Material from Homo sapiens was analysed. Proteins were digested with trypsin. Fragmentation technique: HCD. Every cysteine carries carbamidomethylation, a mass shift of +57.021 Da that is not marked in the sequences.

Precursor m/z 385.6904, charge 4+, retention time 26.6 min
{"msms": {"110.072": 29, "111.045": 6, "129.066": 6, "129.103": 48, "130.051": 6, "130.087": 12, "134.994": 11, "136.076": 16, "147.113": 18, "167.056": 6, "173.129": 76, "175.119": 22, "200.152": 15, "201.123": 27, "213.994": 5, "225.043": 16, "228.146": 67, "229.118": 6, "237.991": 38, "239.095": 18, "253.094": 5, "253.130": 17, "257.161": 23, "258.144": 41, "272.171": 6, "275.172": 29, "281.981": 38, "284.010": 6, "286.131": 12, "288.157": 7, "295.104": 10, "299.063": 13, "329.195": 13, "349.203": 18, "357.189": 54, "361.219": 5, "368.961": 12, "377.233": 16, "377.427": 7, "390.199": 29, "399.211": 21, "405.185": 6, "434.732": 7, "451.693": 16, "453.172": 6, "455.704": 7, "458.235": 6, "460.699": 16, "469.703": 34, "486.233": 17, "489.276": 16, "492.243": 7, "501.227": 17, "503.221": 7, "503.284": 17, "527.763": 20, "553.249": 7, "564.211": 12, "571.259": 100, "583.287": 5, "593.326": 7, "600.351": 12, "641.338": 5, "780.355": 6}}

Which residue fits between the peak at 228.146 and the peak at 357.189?
The step is 129.043; glutamate (E) has residue mass 129.043 and matches it.

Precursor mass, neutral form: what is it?
M = (m/z − 1.00728) × 4 = 1538.732 Da.

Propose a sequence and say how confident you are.
RAEEADHEVLDQK
Confidence: high, 99%
Could also be: none in contention

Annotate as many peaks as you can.
* 110.072 = imm H
* 129.103 = y1-H2O
* 130.087 = y1-NH3
* 147.113 = y1
* 200.152 = a2
* 228.146 = b2
* 257.161 = y2-H2O
* 258.144 = y2-NH3
* 275.172 = y2
* 329.195 = a3
* 357.189 = b3
* 390.199 = y3
* 405.185 = b7++
* 434.732 = y7++
* 453.172 = internal-EADH
* 458.235 = a4
* 460.699 = b8-H2O++
* 469.703 = b8++
* 486.233 = b4
* 492.243 = y8++
* 503.284 = y4
* 527.763 = y9++

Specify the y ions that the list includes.
y1, y2, y3, y4, y7, y8 and y9.

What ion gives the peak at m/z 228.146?
Ion b2 is the peak at m/z 228.146: the first 2 residues (RA), charge 1+.

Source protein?
Golgin subfamily B member 1 (GOLGB1, Q14789), residues 584 to 596.